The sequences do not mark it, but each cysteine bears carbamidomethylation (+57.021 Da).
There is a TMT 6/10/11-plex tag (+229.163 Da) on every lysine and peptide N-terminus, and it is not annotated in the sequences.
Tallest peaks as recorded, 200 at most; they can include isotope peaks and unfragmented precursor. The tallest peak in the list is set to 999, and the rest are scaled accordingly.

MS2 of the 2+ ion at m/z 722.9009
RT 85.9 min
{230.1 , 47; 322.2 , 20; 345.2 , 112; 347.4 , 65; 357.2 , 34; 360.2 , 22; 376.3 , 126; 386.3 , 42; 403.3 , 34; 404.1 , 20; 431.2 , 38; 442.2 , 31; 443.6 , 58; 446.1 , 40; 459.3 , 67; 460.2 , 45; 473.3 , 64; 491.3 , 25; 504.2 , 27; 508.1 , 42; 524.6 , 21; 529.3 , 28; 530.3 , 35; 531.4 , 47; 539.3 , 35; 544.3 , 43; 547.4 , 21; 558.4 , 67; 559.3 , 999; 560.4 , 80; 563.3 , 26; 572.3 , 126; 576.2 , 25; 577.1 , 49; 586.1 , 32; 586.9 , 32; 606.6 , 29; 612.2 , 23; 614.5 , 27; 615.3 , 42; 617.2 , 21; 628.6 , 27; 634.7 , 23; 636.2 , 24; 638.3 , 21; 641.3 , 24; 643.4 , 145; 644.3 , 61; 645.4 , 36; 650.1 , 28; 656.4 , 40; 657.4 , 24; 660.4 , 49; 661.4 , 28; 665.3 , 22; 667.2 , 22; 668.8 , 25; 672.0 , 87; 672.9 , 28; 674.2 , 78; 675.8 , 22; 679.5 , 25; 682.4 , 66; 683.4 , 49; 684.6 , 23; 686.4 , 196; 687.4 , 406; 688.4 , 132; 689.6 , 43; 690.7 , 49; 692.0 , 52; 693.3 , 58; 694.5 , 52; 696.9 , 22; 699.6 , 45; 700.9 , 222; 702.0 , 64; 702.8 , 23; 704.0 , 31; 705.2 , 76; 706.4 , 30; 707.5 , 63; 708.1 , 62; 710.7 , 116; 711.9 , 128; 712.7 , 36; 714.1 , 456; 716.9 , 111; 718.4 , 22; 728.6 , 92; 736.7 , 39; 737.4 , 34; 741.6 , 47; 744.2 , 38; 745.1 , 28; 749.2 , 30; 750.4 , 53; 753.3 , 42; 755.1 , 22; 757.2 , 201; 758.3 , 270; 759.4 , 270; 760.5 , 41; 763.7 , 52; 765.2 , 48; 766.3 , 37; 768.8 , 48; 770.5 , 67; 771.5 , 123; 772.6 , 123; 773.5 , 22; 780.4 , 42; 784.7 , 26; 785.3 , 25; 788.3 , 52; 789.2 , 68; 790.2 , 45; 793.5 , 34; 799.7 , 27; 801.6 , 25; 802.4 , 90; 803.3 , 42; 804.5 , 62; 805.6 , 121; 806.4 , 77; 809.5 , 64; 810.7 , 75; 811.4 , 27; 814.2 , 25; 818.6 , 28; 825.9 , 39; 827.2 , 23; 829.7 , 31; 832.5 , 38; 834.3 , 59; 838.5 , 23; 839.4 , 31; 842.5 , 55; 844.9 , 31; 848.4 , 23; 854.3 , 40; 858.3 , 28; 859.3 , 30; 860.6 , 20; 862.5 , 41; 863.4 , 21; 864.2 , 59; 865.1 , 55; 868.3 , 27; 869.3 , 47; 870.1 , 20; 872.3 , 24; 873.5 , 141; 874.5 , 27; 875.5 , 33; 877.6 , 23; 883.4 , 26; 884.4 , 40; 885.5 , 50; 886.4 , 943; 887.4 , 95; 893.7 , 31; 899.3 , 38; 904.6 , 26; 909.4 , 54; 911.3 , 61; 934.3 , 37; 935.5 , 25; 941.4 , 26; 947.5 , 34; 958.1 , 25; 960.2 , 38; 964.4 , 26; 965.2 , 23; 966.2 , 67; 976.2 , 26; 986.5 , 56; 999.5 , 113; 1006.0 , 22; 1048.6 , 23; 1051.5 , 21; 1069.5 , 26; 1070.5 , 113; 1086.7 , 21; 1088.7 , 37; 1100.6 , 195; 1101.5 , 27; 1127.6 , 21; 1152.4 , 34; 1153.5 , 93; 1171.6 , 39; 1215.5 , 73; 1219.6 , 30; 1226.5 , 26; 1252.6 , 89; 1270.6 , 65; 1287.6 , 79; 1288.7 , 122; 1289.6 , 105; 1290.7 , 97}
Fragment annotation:
* 345.2 = b1
* 431.2 = a2
* 442.2 = b2-NH3
* 459.3 = b2
* 544.3 = a3
* 559.3 = y5
* 560.4 = y5 13C
* 572.3 = b3
* 615.3 = a4
* 643.4 = b4
* 644.3 = b4 13C
* 656.4 = y6-H2O
* 714.1 = p-H2O++
* 753.3 = b5-H2O
* 771.5 = b5
* 802.4 = y7
* 803.3 = y7 13C
* 873.5 = y8
* 874.5 = y8 13C
* 886.4 = b6
* 887.4 = b6 13C
* 986.5 = y9
* 999.5 = b7
* 1070.5 = b8
* 1100.6 = y10
* 1101.5 = y10 13C
* 1171.6 = b9
* 1252.6 = b10-H2O
* 1270.6 = b10
Top candidate: DNLAQDLATVR
Certainty: almost certain
Could also be: n/a
Theoretical neutral mass: 1443.7884 Da; Mass error: -0.8 ppm; Protein: Glial fibrillary acidic protein (GFAP, P14136); Taxon: Homo sapiens; Neutral mass: 1443.787 Da; Order taken from the database: none

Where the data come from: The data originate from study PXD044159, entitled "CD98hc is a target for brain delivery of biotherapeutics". Source organism: Homo sapiens. Protein digestion was performed with trypsin. Instrument = Orbitrap Fusion; fragmentation = CID. Low-resolution MS/MS; allow 0.5 m/z on fragment masses.